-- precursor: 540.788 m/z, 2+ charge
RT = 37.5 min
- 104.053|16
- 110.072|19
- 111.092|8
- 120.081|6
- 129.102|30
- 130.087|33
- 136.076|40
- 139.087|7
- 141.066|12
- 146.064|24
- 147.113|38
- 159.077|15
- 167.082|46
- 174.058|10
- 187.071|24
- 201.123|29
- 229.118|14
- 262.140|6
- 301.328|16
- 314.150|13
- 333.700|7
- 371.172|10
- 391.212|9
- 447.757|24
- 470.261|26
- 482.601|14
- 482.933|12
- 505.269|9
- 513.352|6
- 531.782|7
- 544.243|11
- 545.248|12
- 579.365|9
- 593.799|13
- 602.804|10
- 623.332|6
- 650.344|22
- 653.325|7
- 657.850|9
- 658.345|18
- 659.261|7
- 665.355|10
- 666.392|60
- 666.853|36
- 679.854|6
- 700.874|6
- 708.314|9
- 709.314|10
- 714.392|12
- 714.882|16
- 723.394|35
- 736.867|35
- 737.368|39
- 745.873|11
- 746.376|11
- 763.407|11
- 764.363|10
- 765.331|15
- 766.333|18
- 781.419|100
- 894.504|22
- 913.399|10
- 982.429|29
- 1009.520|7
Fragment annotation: 147.113 -> y1+, 579.365 -> y4+, 666.392 -> y5+, 333.700 -> y5++, 781.419 -> y6+, 391.212 -> y6++, 894.504 -> y7+, 447.757 -> y7++, 505.269 -> y8++, 187.071 -> b2+, 129.102 -> y1-H2O+, 130.087 -> y1-NH3+, 763.407 -> y6-H2O+, 159.077 -> a2+, 531.782 -> precursor-H2O++, 136.076 -> Y immonium
Candidate: ADIDSYRIK
How sure: 99%
Modifications: none
Theoretical neutral mass: 1079.5611 Da
Explained intensity: 37%
Bond coverage: 6 of 8
Protein match: Tenascin (Tnc, Q80YX1)
Position in protein: 918-926
Precursor neutral mass: 1079.561 Da

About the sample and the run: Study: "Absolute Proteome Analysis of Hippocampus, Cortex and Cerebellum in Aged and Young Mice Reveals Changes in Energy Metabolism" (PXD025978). Sample origin: Mus musculus. Sample conditions: strain: C57BL/10J; extract: SDS lysate, MED FASP LysC and trypsin digest. Cleaved with trypsin. The mass spectrometer used was Q Exactive HF, with HCD as the fragmentation method.